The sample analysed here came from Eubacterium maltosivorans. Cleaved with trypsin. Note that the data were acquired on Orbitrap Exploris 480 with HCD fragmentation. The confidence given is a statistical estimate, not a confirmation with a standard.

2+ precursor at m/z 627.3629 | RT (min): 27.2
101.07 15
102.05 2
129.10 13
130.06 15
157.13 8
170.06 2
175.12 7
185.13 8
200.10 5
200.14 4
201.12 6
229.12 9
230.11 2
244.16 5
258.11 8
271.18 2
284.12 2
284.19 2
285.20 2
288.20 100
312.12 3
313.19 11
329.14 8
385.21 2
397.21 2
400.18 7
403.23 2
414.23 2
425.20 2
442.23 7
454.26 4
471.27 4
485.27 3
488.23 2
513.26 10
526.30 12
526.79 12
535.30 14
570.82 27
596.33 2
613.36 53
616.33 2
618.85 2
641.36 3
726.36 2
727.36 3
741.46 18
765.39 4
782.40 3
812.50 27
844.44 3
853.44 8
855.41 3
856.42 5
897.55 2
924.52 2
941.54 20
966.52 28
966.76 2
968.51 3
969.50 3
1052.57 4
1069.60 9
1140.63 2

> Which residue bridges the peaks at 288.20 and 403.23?
The residue matching the gap of 115.03 is aspartate (D), residue mass 115.03.

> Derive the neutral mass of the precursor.
1252.711 Da, which is the difference m/z − 1.00728 multiplied by 2.

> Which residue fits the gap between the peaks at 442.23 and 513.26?
Here the gap is 71.03, a match for alanine (A) with its residue mass of 71.04.

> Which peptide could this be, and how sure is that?
IAQEAKPLDIR, secure, 99%

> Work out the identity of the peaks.
Imm-Q 101.07 | Imm-E 102.05 | a2 157.13 | y1 175.12 | b2 185.13 | internal AQ 200.10 | internal AK 200.14 | internal LD-CO 201.12 | internal LD 229.12 | internal QE-CO 230.11 | internal QE 258.11 | y2-NH3 271.18 | y2 288.20 | b3 313.19 | internal AQE 329.14 | internal AQEA 400.18 | y3 403.23 | a4 414.23 | b4-NH3 425.20 | b4 442.23 | y8(2+) 471.27 | a5 485.27 | b5 513.26 | y9-H2O(2+) 526.30 | y9-NH3(2+) 526.79 | y9(2+) 535.30 | y10(2+) 570.82 | y5 613.36 | parent-NH3(2+) 618.85 | b6 641.36 | y6 741.46 | y7 812.50 | y8 941.54 | b9 966.52 | y9-NH3 1052.57 | y9 1069.60 | y10 1140.63

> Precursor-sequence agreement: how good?
The theoretical m/z is 627.3642, which gives an error of -2.1 ppm.